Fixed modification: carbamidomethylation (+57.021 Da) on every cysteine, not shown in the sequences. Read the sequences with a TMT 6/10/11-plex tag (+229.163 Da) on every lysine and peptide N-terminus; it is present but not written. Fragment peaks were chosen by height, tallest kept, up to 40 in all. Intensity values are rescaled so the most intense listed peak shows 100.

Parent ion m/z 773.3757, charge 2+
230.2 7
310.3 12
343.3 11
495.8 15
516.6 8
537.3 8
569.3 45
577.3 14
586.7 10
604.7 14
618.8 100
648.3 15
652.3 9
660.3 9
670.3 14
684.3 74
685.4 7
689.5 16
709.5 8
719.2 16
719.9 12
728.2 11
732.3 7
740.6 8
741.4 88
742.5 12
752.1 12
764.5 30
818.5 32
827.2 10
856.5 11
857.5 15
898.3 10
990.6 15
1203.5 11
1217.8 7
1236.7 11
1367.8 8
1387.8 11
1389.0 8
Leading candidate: LPHAAVGDM[Oxidation]VMC (prob. 99%)
Elemental formula: C62[13C]4H109N16[15N]O19S3
Matched intensity: 61%
Bond coverage: 9 of 11
Source protein: 60S ribosomal protein L23 (PAPYR_3987, A0ABQ8UN69)
Cleavage: one end was not made by the enzyme
Interpreted peaks:
310.3 → y2
728.2 → y6
827.2 → y7
898.3 → y8
1203.5 → y11
343.3 → b1
577.3 → b3
648.3 → b4
719.2 → b5
818.5 → b6
990.6 → b8
495.8 → b8²⁺
569.3 → b9²⁺
1236.7 → b10
618.8 → b10²⁺
1367.8 → b11
684.3 → b11²⁺
857.5 → b7-H2O
764.5 → parent-H2O²⁺

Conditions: Species sampled: Paratrimastix pyriformis. The sample: material: cells; tmt channels: differential centrifugation subcellular fractions (LOPIT). Digested with trypsin. How were the spectra acquired? On Orbitrap Fusion, using CID. Fragment tolerance: 0.5 m/z.